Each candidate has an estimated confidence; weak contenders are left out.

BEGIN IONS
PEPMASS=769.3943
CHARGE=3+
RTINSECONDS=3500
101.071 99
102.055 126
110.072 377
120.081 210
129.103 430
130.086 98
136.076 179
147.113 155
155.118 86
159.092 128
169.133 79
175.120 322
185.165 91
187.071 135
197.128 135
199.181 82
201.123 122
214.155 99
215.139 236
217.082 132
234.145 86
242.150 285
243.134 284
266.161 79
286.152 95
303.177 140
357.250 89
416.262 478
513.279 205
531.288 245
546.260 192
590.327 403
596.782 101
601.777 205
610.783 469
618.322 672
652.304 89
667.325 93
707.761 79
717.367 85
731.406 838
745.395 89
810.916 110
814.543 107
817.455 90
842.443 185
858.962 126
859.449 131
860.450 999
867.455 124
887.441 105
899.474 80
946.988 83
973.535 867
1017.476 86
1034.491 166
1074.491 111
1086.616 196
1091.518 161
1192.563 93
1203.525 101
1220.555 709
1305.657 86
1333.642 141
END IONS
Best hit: QLRDGFTSEGEILEISDIQR
How sure: confident, 99%
Modifications: none
Molecular formula: C98H160N28O36
Monoisotopic mass: 2305.1550 Da
Precursor error: +2.6 ppm
Explained intensity: 71%
Cleavages seen: 14 of 19
From protein: IgLON family member 5 (IGLON5, A6NGN9)
Protein positions: 168-187
Observed mass: 2305.161 Da
Order not fixed by the main ion series: Q1-L2, R3-D4, G5-F6, T7-E9
Fragment matches: 101.071: a1+; 102.055: imm E; 120.081: imm F; 175.120: y1+; 187.071: internal EG; 201.123: internal IS; 214.155: a2+; 215.139: internal EI-CO; 217.082: internal SE; 242.150: b2+; 243.134: internal EI; 286.152: y2-NH3+; 303.177: y2+; 416.262: y3+; 513.279: b4+; 531.288: y4+; 546.260: b10++; 601.777: b11-H2O++; 610.783: b11++; 618.322: y5+; 667.325: b12++; 717.367: b6+; 731.406: y6+; 842.443: y7-H2O+; 860.450: y7+; 887.441: b8-H2O+; 973.535: y8+; 1034.491: b9+; 1074.491: b10-NH3+; 1086.616: y9+; 1091.518: b10+; 1192.563: a11+; 1203.525: b11-NH3+; 1220.555: b11+; 1333.642: b12+

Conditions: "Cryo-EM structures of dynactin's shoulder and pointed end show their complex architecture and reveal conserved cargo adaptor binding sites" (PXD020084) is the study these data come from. In terms of species, the sample is from Homo sapiens. Structural study of the dynactin complex combining cryo-EM with crosslinking mass spectrometry to build models of the shoulder and pointed end. Purified dynactin was crosslinked with BS3, digested, and crosslinked peptides were enriched by strong cation exchange and size exclusion chromatography fractionation before LC-MS/MS; crosslinks support subunit assignment. Sample conditions: run type: fraction series; material: purified dynactin complex from brain; treatment: BS3 crosslinking; dose: 1.5 mM BS3; time: 2 hours crosslinking at 4 °C; extract: strong cation exchange crosslink enrichment; fraction: SCX fractions 24-27. The sample was digested using trypsin. What were the spectra measured on? Orbitrap Fusion Lumos.